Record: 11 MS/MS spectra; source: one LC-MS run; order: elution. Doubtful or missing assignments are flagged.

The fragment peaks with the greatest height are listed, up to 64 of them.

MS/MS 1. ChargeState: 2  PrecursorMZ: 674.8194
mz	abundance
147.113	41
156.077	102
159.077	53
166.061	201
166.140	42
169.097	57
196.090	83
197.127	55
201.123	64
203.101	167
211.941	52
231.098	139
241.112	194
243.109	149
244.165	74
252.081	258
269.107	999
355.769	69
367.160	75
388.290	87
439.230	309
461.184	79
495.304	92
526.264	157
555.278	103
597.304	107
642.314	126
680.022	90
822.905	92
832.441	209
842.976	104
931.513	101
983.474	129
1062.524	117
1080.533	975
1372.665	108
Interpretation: MHPAESVASPVSH, confident, 99%
Calculated monoisotopic mass: 1347.6241 Da
Marked peaks:
y1 156.077
int AS 159.077
int PA 169.097
int PV 197.127
a2 241.112
y2 243.109
b2 269.107
y4 439.230
y5 526.264
int PAESVA 555.278
y6 597.304
y10 983.474
y11-H2O 1062.524
y11 1080.533

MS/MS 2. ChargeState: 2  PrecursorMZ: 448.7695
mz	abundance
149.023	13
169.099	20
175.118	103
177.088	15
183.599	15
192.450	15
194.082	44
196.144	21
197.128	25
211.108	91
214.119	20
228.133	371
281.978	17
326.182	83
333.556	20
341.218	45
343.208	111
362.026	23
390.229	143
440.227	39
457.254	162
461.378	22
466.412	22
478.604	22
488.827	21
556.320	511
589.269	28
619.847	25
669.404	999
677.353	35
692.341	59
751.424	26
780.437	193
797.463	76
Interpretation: VQIVNPAR, confident, 99%
Calculated monoisotopic mass: 895.5240 Da
Marked peaks:
int PA 169.099
y1 175.118
b2-NH3 211.108
int VN 214.119
b2 228.133
y3-NH3 326.182
b3 341.218
y3 343.208
y4-NH3 440.227
y4 457.254
y5 556.320
y6 669.404
y7-NH3 780.437
y7 797.463

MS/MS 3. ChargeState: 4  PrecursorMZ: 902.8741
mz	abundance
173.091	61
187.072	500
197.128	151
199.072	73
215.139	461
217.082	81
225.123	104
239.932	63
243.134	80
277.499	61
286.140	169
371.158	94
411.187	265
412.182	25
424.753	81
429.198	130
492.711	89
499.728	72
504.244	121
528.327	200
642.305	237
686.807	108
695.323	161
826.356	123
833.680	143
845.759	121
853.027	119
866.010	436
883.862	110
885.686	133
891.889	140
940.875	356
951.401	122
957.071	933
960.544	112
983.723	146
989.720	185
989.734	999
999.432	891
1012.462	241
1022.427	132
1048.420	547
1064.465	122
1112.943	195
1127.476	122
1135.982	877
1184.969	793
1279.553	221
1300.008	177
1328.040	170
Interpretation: EIGEVNPSEGPMGSESQDDYDNYERDS[Phospho]PQRK, probable, 85%
Calculated monoisotopic mass: 3607.4682 Da; Protein match: SUPPRESSOR-OF-WHITE-APRICOT/SURP RNA-binding domain containing protein 1 (SWAP1, O49570); Position in protein: 546-576; Taxon: Arabidopsis thaliana
Marked peaks:
int GE 187.072
int SE-H2O 199.072
a2 215.139
int SE 217.082
b2-H2O 225.123
b2 243.134
int GEV 286.140
int PSEG 371.158
b4-H2O 411.187
b4 429.198
y4 528.327
b6 642.305
y10(2+) 686.807
y5 695.323
y14-H3PO4(2+) 891.889
y14(2+) 940.875
y25(3+) 989.734
y16-H3PO4(2+) 999.432
b10 1012.462
y16(2+) 1048.420
y17(2+) 1112.943
y19-H3PO4(2+) 1135.982
y19(2+) 1184.969
b13-H2O 1279.553

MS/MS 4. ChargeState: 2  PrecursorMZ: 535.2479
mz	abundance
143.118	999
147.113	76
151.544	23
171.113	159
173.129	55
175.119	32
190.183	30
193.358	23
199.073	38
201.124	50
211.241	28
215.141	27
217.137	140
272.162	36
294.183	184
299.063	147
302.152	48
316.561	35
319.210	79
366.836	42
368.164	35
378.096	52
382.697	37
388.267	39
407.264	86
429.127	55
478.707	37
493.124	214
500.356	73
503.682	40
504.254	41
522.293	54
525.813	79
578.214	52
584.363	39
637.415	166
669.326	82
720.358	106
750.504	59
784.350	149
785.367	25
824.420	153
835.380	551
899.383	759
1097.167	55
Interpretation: GIDDM[Oxidation]DIFK, confident, 99%
Calculated monoisotopic mass: 1068.4798 Da
Marked peaks:
a2 143.118
y1 147.113
b2 171.113
y2 294.183
int DDM[Oxidation] 378.096
y3 407.264
int DDM[Oxidation]D 493.124
y4 522.293
y5 669.326
y6-CH4SO 720.358
y6 784.350
y7-CH4SO 835.380
y7 899.383

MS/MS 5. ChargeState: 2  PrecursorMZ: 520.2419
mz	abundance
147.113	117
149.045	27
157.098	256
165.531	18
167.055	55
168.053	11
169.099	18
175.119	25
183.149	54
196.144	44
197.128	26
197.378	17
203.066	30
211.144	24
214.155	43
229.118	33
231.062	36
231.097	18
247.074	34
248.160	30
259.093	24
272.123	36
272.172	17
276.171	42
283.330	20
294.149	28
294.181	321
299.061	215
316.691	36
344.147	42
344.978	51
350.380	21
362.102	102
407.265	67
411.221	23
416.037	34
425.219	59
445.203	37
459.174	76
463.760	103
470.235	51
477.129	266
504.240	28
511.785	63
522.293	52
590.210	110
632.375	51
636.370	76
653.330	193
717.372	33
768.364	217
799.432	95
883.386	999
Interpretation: GVDDMDIFK, confident, 99%
Calculated monoisotopic mass: 1038.4692 Da
Marked peaks:
y1 147.113
b2 157.098
int DD-CO 203.066
int DI 229.118
int DD 231.062
int DM 247.074
b3 272.123
y2-H2O 276.171
y2 294.181
int DDM 362.102
y3 407.265
int DDMD 477.129
y4 522.293
y5 653.330
y6 768.364
y7 883.386

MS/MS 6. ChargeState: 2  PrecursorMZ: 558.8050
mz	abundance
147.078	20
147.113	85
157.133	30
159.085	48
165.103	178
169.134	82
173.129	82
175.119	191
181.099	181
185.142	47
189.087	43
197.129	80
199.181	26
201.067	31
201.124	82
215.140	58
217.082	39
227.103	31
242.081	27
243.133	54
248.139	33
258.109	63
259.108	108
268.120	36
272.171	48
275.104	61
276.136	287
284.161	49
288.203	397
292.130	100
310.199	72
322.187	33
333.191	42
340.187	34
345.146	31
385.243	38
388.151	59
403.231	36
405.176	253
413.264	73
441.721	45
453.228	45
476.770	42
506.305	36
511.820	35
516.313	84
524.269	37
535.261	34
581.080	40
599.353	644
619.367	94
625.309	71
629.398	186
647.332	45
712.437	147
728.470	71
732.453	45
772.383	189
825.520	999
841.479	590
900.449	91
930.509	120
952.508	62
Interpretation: FQEIPVDLR, confident, 99%
Calculated monoisotopic mass: 1115.5975 Da
Marked peaks:
y1 175.119
a2 248.139
b2-NH3 259.108
b2 276.136
y2 288.203
int EIP 340.187
b3-NH3 388.151
y3 403.231
b3 405.176
y5 599.353
y6 712.437
y7 841.479
y8-NH3 952.508

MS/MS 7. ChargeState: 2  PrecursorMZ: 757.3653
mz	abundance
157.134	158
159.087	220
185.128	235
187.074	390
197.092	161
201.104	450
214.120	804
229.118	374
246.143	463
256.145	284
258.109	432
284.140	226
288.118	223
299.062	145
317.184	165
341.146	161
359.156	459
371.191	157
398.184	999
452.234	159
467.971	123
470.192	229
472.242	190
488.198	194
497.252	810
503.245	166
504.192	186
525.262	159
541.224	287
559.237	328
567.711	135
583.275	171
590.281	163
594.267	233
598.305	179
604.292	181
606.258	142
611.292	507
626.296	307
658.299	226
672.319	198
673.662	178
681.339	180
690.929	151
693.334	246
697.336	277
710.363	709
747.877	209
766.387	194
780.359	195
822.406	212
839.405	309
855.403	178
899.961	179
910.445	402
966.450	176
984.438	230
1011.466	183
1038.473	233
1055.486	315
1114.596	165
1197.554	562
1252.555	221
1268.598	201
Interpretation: VNPWNVEATGEALN, confident, 99%
Calculated monoisotopic mass: 1512.7209 Da; Protein match: Probable alpha,alpha-trehalose-phosphate synthase [UDP-forming] 7 (TPS7, Q9LMI0); Position in protein: 488-501; Taxon: Arabidopsis thaliana
Marked peaks:
b2-NH3 197.092
b2 214.120
y2-NH3 229.118
y2 246.143
int GEA 258.109
int TGE 288.118
y3 317.184
int EATG 359.156
int GEAL 371.191
int NPW 398.184
b4 497.252
y5 503.245
b5-NH3 594.267
y6 604.292
b5 611.292
int PWNVE 626.296
y7-NH3 658.299
b6-NH3 693.334
int PWNVEA 697.336
b6 710.363
b7 839.405
b8 910.445
b11 1197.554
b12 1268.598

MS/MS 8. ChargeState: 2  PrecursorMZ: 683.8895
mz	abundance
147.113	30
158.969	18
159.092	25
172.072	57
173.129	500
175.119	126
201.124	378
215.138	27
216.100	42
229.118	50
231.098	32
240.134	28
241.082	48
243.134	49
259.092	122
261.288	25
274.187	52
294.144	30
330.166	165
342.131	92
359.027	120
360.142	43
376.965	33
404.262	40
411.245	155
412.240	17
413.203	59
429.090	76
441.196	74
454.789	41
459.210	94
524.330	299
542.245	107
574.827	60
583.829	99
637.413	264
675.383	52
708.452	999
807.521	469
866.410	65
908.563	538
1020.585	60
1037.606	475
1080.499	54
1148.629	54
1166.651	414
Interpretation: SLEETVAILHVR, confident, 99%
Calculated monoisotopic mass: 1365.7616 Da
Marked peaks:
a2 173.129
y1 175.119
b2 201.124
int LE-CO 215.138
int ET 231.098
int EE-H2O 241.082
int LE 243.134
int EE 259.092
y2 274.187
b3 330.166
int EET-H2O 342.131
int EET 360.142
y7(2+) 404.262
y3 411.245
b4-H2O 441.196
y8(2+) 454.789
b4 459.210
y4 524.330
b5-H2O 542.245
y10-H2O(2+) 574.827
y10(2+) 583.829
y5 637.413
y6 708.452
y7 807.521
y8 908.563
y9-NH3 1020.585
y9 1037.606
y10-H2O 1148.629
y10 1166.651

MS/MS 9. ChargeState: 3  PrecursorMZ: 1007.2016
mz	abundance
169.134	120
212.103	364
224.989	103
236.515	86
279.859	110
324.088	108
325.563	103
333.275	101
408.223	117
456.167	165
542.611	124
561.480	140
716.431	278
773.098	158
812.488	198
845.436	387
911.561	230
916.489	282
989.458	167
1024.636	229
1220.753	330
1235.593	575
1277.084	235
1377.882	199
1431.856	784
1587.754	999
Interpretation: ENDLDVHALFNGYVPNPVLVIIDVQPK with an M+1 precursor, unlikely, 30%; else ENDLDVHALFN[Deamidated]GYVPNPVLVIIDVQPK, unlikely, 25%
Marked peaks (first sequence):
int PN 212.103
int VPNP 408.223
y13(2+) 716.431
y7 812.488
y8 911.561
b9-H2O 989.458
y9 1024.636
y11 1220.753
y13 1431.856
b14 1587.754

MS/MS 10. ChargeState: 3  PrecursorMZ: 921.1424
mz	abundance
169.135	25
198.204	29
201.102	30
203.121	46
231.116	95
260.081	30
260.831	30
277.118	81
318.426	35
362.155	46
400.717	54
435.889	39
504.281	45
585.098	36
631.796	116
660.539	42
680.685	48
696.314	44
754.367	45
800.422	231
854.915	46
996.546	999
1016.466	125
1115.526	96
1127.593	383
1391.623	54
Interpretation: MVMPGDNVTAVFELIM[Oxidation]PVPLETGQR with an M+1 precursor, probable, 85%
Calculated monoisotopic mass: 2759.3696 Da
Marked peaks:
a2 203.121
b2 231.116
int FE 277.118
b3 362.155
y7(2+) 400.717
y7 800.422
y9 996.546
b10 1016.466
b11 1115.526
b13 1391.623

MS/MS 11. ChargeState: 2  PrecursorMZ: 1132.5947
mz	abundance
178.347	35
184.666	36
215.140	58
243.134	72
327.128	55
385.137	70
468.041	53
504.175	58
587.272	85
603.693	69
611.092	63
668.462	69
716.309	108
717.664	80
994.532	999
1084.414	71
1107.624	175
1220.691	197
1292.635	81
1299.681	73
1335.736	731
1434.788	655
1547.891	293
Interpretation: LEADDTALVDLIPFLEYVAR with an M+1 precursor, probable, 90%
Calculated monoisotopic mass: 2262.1784 Da
Marked peaks:
a2 215.140
b2 243.134
b7 716.309
y8 994.532
y9 1107.624
y10 1220.691
y11 1335.736
y12 1434.788
y13 1547.891

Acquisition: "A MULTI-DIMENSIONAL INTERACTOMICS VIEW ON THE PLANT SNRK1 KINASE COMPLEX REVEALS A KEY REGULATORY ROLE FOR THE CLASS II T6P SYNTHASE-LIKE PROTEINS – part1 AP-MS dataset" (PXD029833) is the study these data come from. The sample was prepared from Arabidopsis thaliana. The digesting enzyme was trypsin.